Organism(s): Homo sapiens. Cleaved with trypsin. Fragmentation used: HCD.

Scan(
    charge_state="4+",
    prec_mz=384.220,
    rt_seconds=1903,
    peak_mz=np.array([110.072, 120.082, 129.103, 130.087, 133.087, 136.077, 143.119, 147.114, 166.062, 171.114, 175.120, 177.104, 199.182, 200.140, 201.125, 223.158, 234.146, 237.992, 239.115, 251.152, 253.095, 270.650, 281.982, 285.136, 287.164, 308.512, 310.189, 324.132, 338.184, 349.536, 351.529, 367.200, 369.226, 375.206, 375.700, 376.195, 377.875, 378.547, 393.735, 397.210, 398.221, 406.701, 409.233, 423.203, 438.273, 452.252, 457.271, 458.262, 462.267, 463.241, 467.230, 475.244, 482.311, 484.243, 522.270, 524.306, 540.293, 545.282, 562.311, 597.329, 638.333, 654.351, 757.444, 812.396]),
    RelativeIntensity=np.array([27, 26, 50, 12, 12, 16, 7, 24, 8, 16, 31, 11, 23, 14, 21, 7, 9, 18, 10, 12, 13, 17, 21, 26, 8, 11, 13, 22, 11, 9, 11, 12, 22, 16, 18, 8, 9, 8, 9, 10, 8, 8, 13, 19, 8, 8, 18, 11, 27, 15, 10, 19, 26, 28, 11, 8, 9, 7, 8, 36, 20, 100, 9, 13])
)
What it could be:
1. (+42.01)-VMVAAPRLGLSYSK, confident, 99%
Molecular formula: C69H116N18O19S
Explained intensity: 28%
Protein match: BLOC-2 complex member HPS6 (HPS6, Q86YV9)
Location: 226-239
Species: Homo sapiens
Annotation:
m/z 129.103: y1-H2O
m/z 130.087: y1-NH3
m/z 136.077: Y immonium
m/z 147.114: y1
m/z 234.146: y2
m/z 375.700: b7-NH3++
m/z 397.210: y3
m/z 484.243: y4
m/z 597.329: y5
m/z 654.351: y6